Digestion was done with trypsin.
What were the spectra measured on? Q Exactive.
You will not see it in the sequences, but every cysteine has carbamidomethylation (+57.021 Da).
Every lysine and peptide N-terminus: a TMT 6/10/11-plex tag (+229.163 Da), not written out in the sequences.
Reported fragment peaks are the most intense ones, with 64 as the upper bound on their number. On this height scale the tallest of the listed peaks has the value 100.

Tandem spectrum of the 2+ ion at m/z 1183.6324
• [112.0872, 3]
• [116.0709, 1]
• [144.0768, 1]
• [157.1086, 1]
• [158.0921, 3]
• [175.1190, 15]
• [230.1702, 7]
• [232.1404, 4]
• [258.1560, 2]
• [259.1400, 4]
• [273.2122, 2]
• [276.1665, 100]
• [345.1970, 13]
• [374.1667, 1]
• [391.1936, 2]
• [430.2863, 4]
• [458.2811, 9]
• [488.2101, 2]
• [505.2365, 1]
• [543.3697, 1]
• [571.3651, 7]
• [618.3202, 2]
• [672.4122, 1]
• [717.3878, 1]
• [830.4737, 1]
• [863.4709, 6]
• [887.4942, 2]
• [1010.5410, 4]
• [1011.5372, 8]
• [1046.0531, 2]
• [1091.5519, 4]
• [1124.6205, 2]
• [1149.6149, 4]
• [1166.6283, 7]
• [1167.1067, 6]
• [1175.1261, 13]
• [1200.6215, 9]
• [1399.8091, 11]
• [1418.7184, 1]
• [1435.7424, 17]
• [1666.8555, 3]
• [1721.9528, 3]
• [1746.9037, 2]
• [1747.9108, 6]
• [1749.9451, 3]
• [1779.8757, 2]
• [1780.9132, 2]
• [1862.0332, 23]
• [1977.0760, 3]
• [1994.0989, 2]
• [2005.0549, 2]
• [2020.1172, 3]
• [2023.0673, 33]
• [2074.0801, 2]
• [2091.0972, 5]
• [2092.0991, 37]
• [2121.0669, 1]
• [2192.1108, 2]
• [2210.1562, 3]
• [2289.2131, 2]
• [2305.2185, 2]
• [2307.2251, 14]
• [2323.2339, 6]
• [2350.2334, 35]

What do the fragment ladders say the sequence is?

The precursor has m/z 1183.6324 and charge 2+, which gives a neutral mass of 2365.250 Da.

y series (read from the C-terminus; start 19.018, water plus a proton):
y1 175.1190: +156.1012 = R
y2 276.1665: +101.0475 = T
y3 391.1936: +115.0271 = D
y4 505.2365: +114.0429 = N
y5 618.3202: +113.0837 = L/I
y6 717.3878: +99.0676 = V
y7 830.4737: +113.0859 = L/I
y(n) 1200.6215: +370.1478 = a gap (residues unknown)
y(n) 1666.8555: +466.2340 = a gap (residues unknown)
Spacing between the final y ion and MH+: 699.40 = a gap (residues unknown)

For the b series, read from the N-terminus and start from a proton (1.007):
b1 345.1970: +344.1897 = D with the terminal +229.16
b2 458.2811: +113.0841 = L/I
b3 571.3651: +113.0840 = L/I
b5 863.4709: +292.1058 = a gap consistent with E + Y
b6 1010.5410: +147.0701 = F
b(n) 1435.7424: +425.2014 = a gap (residues unknown)
b(n) 1862.0332: +426.2908 = a gap (residues unknown)
b(n) 2091.0972: +229.0640 = a gap consistent with D + N
Gap from the last b ion to MH+ - H2O: 257.15 = a gap consistent with R + T

Between the cleavages of b 571.3651 and y 1666.8555, by the precursor mass: 129.04 = E
Between the cleavages of b 863.4709 and y 1666.8555, by the precursor mass: 163.06 = Y
Between the cleavages of b 1010.5410 and y 1200.6215, by the precursor mass: 156.10 = R
Between the cleavages of b 1435.7424 and y 1200.6215, by the precursor mass: 269.10 = a gap (residues unknown)
Between the cleavages of b 1435.7424 and y 830.4737, by the precursor mass: 101.05 = T

From these steps alone: DLLEYFR<269.10>TLVLNDTR. L = Leu or Ile.

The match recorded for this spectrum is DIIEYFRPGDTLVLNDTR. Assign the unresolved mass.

269.10 Da is PGD, whose residues add up to 269.101.
The whole peptide comes to 2365.248 Da, against 2365.250 measured.

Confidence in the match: 99%
Peak assignments:
y1 175.12
y2 276.17
y3 391.19
y4 505.24
y5 618.32
y6 717.39
y7 830.47
y11 1200.62
y14 1666.86
y17 2+ 1011.54
b1 345.20
b2 458.28
b3 571.37
b5 863.47
b6 1010.54
b10 1435.74
b14 1862.03
b16 2091.10
b16 2+ 1046.05
y1-H2O 157.11
y1-NH3 158.09
y2-H2O 258.16
y2-NH3 259.14
y3-NH3 374.17
y4-NH3 488.21
y17-NH3 2005.05
b7-NH3 1149.61
b10-NH3 1418.72
b16-NH3 2074.08
a2 430.29
a3 543.37
parent-NH3 2+ 1175.13
imm(R-NH3) 112.09
tag ion 230.17